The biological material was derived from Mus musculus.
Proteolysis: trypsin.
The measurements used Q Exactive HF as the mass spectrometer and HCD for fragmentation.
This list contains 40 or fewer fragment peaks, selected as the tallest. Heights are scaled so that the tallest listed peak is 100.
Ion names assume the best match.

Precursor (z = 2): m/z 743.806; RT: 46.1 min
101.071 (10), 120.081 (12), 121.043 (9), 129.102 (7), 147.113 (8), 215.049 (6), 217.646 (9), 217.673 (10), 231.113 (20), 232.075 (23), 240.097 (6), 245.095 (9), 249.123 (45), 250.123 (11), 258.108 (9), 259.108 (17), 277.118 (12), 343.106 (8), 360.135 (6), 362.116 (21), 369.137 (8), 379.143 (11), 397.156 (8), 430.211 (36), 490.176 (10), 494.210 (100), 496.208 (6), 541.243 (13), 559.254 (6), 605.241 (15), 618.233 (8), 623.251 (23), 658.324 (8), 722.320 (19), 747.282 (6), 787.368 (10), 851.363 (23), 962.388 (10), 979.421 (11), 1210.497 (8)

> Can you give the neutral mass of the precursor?
1485.597 Da, found by subtracting 1.00728 from the m/z and multiplying the difference by 2.

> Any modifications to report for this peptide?
Yes: oxidation on M10.

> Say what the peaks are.
imm. Q: 101.071
imm. F: 120.081
y1-H2O: 129.102
y1: 147.113
int. CQ: 232.075
int. QE-H2O: 240.097
int. PM(+15.99): 245.095
a2: 249.123
y2: 250.123
int. QE: 258.108
b2-H2O: 259.108
b2: 277.118
int. CQQ: 360.135
b3-H2O: 362.116
int. FCQ: 379.143
y3: 397.156
y4-CH4SO: 430.211
b4-H2O: 490.176
y4: 494.210
y5-CH4SO: 559.254
y5-H2O: 605.241
b5-H2O: 618.233
y5: 623.251
y6-CH4SO: 658.324
y6: 722.320
b6-H2O: 747.282
y7-CH4SO: 787.368
y7: 851.363
y8-NH3: 962.388
y8: 979.421
y10: 1210.497

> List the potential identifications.
EFCQQEVEPM(+15.99)CK
How sure: 99%